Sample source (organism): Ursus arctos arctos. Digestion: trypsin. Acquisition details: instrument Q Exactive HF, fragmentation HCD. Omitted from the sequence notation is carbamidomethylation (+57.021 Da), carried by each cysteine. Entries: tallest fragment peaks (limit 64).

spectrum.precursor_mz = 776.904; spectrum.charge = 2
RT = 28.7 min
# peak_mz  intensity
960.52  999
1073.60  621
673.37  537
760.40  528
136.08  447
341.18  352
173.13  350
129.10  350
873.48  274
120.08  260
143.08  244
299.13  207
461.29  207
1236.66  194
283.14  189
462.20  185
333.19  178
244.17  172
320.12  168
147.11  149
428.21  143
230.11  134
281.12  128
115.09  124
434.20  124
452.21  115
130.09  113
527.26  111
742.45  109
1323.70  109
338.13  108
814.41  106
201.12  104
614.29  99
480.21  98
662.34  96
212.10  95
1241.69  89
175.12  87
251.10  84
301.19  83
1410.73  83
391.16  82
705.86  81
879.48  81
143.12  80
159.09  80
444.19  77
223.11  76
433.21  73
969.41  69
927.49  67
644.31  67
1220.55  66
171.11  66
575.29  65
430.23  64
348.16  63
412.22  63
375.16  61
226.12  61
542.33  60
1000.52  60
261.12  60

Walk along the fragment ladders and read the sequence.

In neutral form, the 2+ precursor at m/z 776.904 has a mass of 1551.793 Da.

y series, reading in from the C-terminus, initial value water plus a proton (19.018):
y1 147.11: +128.09 = K
y2 333.19: +186.08 = W
y3 461.29: +128.10 = K
y5 673.37: +212.08 = a gap, perhaps D + P
y6 760.40: +87.03 = S
y7 873.48: +113.08 = L/I
y8 960.52: +87.04 = S
y9 1073.60: +113.08 = L/I
y10 1236.66: +163.06 = Y
y11 1323.70: +87.04 = S
y12 1410.73: +87.03 = S
From the last y ion to the whole peptide (MH+): 142.07 = maybe A + A

b ions read from the N-terminal end; the starting point is a proton (1.007):
b2 143.08: +142.07 = maybe A + A
b3 230.11: +87.03 = S
b5 480.21: +250.10 = a gap, perhaps S + Y

That gives <gap 142.07>SSYLSLS<gap 212.08>KWK; these steps do not settle the rest. Read L as L or I.

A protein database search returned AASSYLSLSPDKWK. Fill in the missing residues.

142.07 = AA (calculated 142.074)
212.08 = PD (calculated 212.080)
The whole peptide comes to 1551.793 Da, against 1551.793 measured.

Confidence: 99%
Peak identities: 115.09 a2; 129.10 y1-H2O; 130.09 y1-NH3; 136.08 imm Y; 143.08 b2; 147.11 y1; 159.09 imm W; 173.13 int LS-CO; 201.12 int LS; 212.10 b3-H2O; 223.11 int SY-CO; 230.11 b3; 251.10 int SY; 299.13 b4-H2O; 320.12 int SSY-H2O; 333.19 y2; 338.13 int SSY; 341.18 int PDK; 428.21 int SPDK; 452.21 a5; 461.29 y3; 462.20 b5-H2O; 480.21 b5; 527.26 int PDKW; 575.29 b6-H2O; 673.37 y5; 705.86 y12^2; 760.40 y6; 873.48 y7; 960.52 y8; 1073.60 y9; 1236.66 y10; 1323.70 y11; 1410.73 y12